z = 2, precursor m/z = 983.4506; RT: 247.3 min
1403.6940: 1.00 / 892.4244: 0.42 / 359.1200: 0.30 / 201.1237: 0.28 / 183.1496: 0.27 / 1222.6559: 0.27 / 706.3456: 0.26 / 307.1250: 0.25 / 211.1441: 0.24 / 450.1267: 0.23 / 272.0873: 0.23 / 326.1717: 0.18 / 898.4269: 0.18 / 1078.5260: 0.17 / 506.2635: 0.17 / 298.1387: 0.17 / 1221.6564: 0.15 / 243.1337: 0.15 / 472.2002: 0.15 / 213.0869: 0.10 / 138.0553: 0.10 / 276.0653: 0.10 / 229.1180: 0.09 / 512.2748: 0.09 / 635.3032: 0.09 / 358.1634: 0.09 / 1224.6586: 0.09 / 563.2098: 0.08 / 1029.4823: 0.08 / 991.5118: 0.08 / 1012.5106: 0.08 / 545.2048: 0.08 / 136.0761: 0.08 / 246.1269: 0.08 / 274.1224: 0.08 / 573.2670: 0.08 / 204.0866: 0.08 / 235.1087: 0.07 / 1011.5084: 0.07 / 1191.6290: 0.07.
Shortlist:
* SSDC(cam)LPDLSVWAEMLDK 99%
Bonds covered: 8 of 16
From protein: Acylamino-acid-releasing enzyme (APEH, P13798)
Precursor neutral mass: 1964.887 Da
Order taken from the database: S1-C4, P6-D7, S9-V10, M14-K17
Interpreted peaks:
int. LP-28: 183.1496
int. LS: 201.1237
int. LP: 211.1441
int. PD: 213.0869
int. DL: 229.1180
int. C(cam)L-28: 246.1269
b3-18: 272.0873
int. C(cam)L: 274.1224
int. DC(cam): 276.0653
int. LPD: 326.1717
b4: 450.1267
y4: 506.2635
int. PDLSV: 512.2748
b5-18: 545.2048
b5: 563.2098
y5: 635.3032
y6: 706.3456
y7: 892.4244
y9: 1078.5260
y10: 1191.6290
y12: 1403.6940

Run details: Taxonomy: Homo sapiens. Recorded for this sample: material: colon mucosa biopsy (sigmoid); clinical group: ulcerative colitis (non-inflamed tissue); method: nanoLC C18, Q Exactive Plus, positive DDA, label-free. For these spectra the fragmentation method was HCD.